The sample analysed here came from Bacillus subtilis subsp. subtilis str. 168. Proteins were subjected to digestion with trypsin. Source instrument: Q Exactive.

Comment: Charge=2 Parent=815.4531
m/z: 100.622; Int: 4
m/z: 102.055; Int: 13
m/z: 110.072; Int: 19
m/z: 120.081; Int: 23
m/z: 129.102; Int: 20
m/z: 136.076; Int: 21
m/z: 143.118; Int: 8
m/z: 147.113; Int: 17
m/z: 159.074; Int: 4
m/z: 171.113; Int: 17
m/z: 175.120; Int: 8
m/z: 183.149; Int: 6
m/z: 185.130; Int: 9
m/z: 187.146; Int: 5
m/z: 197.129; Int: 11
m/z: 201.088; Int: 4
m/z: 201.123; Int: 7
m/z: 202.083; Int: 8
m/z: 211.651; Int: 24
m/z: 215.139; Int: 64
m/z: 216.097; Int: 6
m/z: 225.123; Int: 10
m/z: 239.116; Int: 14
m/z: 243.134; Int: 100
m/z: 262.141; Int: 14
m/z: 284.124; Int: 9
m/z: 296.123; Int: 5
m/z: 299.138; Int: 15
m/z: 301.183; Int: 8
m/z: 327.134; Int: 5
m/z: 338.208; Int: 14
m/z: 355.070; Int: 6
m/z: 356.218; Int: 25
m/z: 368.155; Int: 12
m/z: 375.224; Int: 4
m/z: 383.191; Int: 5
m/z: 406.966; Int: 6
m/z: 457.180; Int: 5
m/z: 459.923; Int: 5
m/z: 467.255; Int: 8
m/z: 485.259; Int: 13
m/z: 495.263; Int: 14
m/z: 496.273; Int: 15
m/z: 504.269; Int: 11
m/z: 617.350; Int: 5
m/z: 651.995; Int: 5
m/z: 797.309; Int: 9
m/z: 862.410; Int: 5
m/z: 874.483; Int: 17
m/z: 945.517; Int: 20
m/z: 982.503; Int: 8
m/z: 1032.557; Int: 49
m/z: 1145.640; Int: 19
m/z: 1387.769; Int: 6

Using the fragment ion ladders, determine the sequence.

Precursor neutral mass is 1628.892 Da (m/z 815.4531, charge state 2+).

Stepping through the y ions from the C-terminus, beginning from water plus a proton (19.018):
y1 147.113: +128.095 = K
y2 262.141: +115.028 = D
y3 375.224: +113.083 = L/I
y4 504.269: +129.045 = E
y5 617.350: +113.081 = L/I
y? 874.483: +257.133 = a gap (could be A + W, or E + K, or R + T, in either order)
y? 945.517: +71.034 = A
y? 1032.557: +87.040 = S
y? 1145.640: +113.083 = L/I
y? 1387.769: +242.129 = a gap (could be E + L/I, or K + N, in either order)
From the final y ion to the whole peptide (MH+): 242.13 = a gap (could be E + L/I, or K + N, in either order)

b fragments, read from the N-terminus, starting with one proton (1.007):
b2 243.134: +242.127 = a gap (could be E + L/I, or K + N, in either order)
b3 356.218: +113.084 = L/I
b4 485.259: +129.041 = E

Partial sequence: <242.127>LELSA<257.133>LELDK. L is written for L/I.

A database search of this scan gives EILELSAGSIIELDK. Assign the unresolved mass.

242.127: EI, 242.127 by calculation
257.133: GSI, 257.138 by calculation
Whole peptide: calculated 1628.887 Da, measured 1628.892.

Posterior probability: 0.99
Peak identities: {"147.113": "y1", "262.141": "y2", "375.224": "y3", "504.269": "y4", "617.350": "y5", "874.483": "y8", "945.517": "y9", "1032.557": "y10", "1145.640": "y11", "1387.769": "y13", "243.134": "b2", "356.218": "b3", "485.259": "b4", "129.102": "y1-H2O", "225.123": "b2-H2O", "338.208": "b3-H2O", "467.255": "b4-H2O", "102.055": "a1", "215.139": "a2", "201.123": "int LS", "216.097": "int SAG"}